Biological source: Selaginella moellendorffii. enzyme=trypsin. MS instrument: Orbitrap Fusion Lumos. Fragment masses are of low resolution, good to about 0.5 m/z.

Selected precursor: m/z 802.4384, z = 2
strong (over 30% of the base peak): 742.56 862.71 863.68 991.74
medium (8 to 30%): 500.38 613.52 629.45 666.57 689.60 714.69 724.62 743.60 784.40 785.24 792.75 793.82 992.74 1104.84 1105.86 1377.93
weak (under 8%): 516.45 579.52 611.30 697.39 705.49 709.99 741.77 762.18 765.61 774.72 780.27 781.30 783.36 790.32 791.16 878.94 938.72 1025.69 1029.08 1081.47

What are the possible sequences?
  LISGELEPVSGTVFR (confidence 99%)

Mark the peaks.
500.38 = b5 | 579.52 = y5 | 613.52 = b6 | 666.57 = y6 | 689.60 = y13^2 | 714.69 = a7 | 724.62 = b7-H2O | 742.56 = b7 | 743.60 = b7+i | 765.61 = y7 | 793.82 = precursor-H2O^2 | 862.71 = y8 | 863.68 = y8+i | 938.72 = b9 | 991.74 = y9 | 992.74 = y9+i | 1025.69 = b10 | 1104.84 = y10 | 1105.86 = y10+i | 1377.93 = y13

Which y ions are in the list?
y5, y6, y7, y8, y9, y10 and y13.

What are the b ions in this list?
b5, b6, b7, b9 and b10.

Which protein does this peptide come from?
ATP-binding cassette transporter, subfamily F, member 2, SmABCF2 (SmABCF2, D8RYU3), residues 544 to 558; it is shared, with other genes numbering 1.

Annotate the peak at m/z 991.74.
At m/z 991.74 the ion is y9, which denotes the last 9 residues (EPVSGTVFR), charge 1+.